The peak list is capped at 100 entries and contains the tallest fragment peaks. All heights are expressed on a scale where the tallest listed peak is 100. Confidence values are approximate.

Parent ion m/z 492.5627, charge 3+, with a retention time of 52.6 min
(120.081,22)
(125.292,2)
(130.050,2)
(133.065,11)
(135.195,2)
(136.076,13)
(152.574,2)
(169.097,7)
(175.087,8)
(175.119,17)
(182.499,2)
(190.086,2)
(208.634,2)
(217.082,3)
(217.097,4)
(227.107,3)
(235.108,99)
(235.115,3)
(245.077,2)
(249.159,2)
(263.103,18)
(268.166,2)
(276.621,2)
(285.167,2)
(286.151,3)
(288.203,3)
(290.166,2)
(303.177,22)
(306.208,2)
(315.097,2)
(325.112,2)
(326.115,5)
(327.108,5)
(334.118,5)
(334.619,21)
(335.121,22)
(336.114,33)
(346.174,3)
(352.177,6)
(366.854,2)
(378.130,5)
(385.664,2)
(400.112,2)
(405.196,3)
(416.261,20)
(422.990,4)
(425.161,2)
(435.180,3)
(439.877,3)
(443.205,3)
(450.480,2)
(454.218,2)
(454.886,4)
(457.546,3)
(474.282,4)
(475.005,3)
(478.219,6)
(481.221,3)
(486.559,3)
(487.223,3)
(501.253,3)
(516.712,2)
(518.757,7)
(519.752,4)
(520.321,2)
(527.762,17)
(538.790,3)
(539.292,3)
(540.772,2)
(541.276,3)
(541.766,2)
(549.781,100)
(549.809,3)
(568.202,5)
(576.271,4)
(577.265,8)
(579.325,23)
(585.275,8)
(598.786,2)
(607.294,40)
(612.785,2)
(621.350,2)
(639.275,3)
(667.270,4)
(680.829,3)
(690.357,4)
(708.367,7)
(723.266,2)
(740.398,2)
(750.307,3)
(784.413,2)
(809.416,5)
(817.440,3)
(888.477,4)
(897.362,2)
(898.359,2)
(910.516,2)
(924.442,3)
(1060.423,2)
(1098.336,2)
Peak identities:
  175.119 y1 +R
  303.177 y2 +Q
  416.261 y3 +I
  208.634 y3++
  579.325 y4 +Y
  290.166 y4++
  708.367 y5 +E
  809.416 y6 +T
  538.790 y9++ +PAV
  607.294 y10++ +D(na)
  405.196 y10+++
  680.829 y11++ +F
  263.103 b2 +DF
  400.112 b3 +D(na)
  568.202 b5 +PA
  667.270 b6 +V
  897.362 b8 +TE
  1060.423 b9 +Y
  285.167 y2-H2O
  286.151 y2-NH3
  690.357 y5-H2O
  346.174 y5-NH3++
  598.786 y10-NH3++
  750.307 b7-H2O
  235.108 a2
  639.275 a6
  486.559 parent-H2O+++
  169.097 int(PA)
  268.166 int(PAV)
  120.081 F immonium
  136.076 Y immonium
  539.292 y9++ iso1
Sequence: DFDPAVTEYIQR with a sodium ion in place of a proton (+21.982 Da) (unlocalised)
Assignment confidence: 0.90

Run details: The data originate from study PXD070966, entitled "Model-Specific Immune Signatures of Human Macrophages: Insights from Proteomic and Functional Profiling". The specimen is from Homo sapiens. The sample: material: PBMC-derived macrophages; treatment: untreated; time: 48 h; medium: RPMI-1640 with 5% human serum and M-CSF. enzyme=trypsin. The instrument in this experiment was Orbitrap Exploris 480; ions were fragmented by HCD.